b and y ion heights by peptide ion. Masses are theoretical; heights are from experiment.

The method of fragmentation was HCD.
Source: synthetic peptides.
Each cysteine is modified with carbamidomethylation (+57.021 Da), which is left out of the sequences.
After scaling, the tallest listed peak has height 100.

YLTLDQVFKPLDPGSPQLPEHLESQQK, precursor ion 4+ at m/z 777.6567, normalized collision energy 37
(147.1128 10%)(y1) (202.1186 1%)(y3^2) (275.1714 9%)(y2) (277.1547 55%)(b2) (378.2024 24%)(b3) (403.2299 3%)(y3) (435.2274 13%)(y7^2) (478.5843 1%)(y12^3) (490.2620 26%)(y4) (548.2751 24%)(y9^2)
(558.9531 4%)(y15^3) (604.8171 7%)(y10^2) (619.3046 24%)(y5) (717.3874 26%)(b12^2) (732.3887 22%)(y6) (734.3719 4%)(b6) (760.8888 5%)(y13^2) (789.3995 4%)(y14^2) (833.4404 3%)(b7) (837.9405 30%)(b15^2)
(869.4476 26%)(y7) (895.4394 4%)(y16^2) (902.4656 1%)(b24^3) (944.4907 11%)(y25^3) (998.4902 7%)(y8) (1000.5078 10%)(y18^2) (1055.5646 2%)(b19^2) (1064.5553 3%)(y19^2) (1095.5430 100%)(y9) (1138.0895 2%)(y20^2)
(1208.6270 15%)(y10) (1336.6855 2%)(y11) (1433.7383 16%)(y12) (1577.7919 2%)(y14) (1674.8738 7%)(b15)

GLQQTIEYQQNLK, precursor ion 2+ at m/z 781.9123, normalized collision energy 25
(147.1128 12%)(y1) (171.1128 21%)(b2) (260.1969 8%)(y2) (299.1714 38%)(b3) (374.2398 18%)(y3) (427.2299 14%)(b4) (502.2984 21%)(y4) (528.2776 26%)(b5) (568.8010 1%)(y9^2) (630.3569 29%)(y5)
(632.8303 6%)(y10^2) (641.3617 13%)(b6) (696.8595 21%)(y11^2) (753.4016 3%)(y12^2) (770.4043 8%)(b7) (793.4203 54%)(y6) (922.4629 100%)(y7) (933.4677 5%)(b8) (1035.5470 61%)(y8) (1061.5262 3%)(b9)
(1136.5946 57%)(y9) (1189.5848 2%)(b10) (1264.6532 35%)(y10) (1303.6277 1%)(b11) (1392.7118 2%)(y11) (1416.7118 4%)(b12)

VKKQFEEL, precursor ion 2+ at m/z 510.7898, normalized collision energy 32
(132.1019 76%)(y1) (228.1707 25%)(b2) (261.1445 13%)(y2) (316.2000 2%)(b5^2) (356.2656 6%)(b3) (380.7213 15%)(b6^2) (390.1871 4%)(y3) (445.2425 39%)(b7^2) (461.2556 51%)(y7^2) (484.3242 25%)(b4)
(537.2555 4%)(y4) (631.3926 13%)(b5) (665.3141 5%)(y5) (760.4352 32%)(b6) (793.4091 100%)(y6) (889.4778 22%)(b7) (921.5040 45%)(y7)

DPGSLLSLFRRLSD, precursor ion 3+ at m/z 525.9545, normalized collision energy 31
(213.0870 9%)(b2) (270.1085 4%)(b3) (357.1405 2%)(b4) (497.2774 6%)(y8^2) (553.8195 27%)(y9^2) (610.3615 21%)(y10^2) (653.8775 24%)(y11^2) (682.3882 100%)(y12^2) (730.9146 5%)(y13^2)

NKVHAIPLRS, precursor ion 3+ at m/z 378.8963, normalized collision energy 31
(106.0499 1%)(y1) (236.6475 16%)(y4^2) (240.1399 15%)(b4^2) (243.1452 1%)(b2) (262.1510 3%)(y2) (275.6584 9%)(b5^2) (342.2136 2%)(b3) (375.2350 7%)(y3) (397.2376 9%)(y7^2) (446.7718 2%)(y8^2)
(472.2878 100%)(y4) (479.2725 12%)(b4) (510.8193 3%)(y9^2) (550.3096 18%)(b5) (585.3719 7%)(y5) (656.4090 10%)(y6) (793.4679 6%)(y7)

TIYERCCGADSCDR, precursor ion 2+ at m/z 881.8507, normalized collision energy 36
(175.1190 60%)(y1) (215.1390 18%)(b2) (290.1459 5%)(y2) (537.2086 100%)(y4) (628.7319 24%)(y10^2) (652.2355 5%)(y5) (663.3461 6%)(b5) (780.2941 7%)(y7) (940.3248 9%)(y8) (1100.3553 8%)(y9)
(1111.4659 8%)(b9) (1226.4929 41%)(b10) (1588.5825 5%)(b13)

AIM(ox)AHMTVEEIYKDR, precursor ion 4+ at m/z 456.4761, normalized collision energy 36
(175.1190 45%)(y1) (185.1284 11%)(b2) (290.1459 13%)(y2) (291.1557 12%)(y4^2) (332.1638 2%)(b3) (347.6978 6%)(y5^2) (412.2191 3%)(y6^2) (418.2408 39%)(y3) (474.2345 11%)(y11^3) (476.7404 2%)(y7^2)
(526.2745 3%)(y8^2) (540.2599 2%)(b5) (576.7984 6%)(y9^2) (581.3042 100%)(y4) (642.3187 6%)(y10^2) (694.3882 34%)(y5) (710.8481 3%)(y11^2) (823.4308 21%)(y6) (952.4734 24%)(y7) (1051.5419 7%)(y8)
(1152.5895 11%)(y9) (1283.6300 6%)(y10)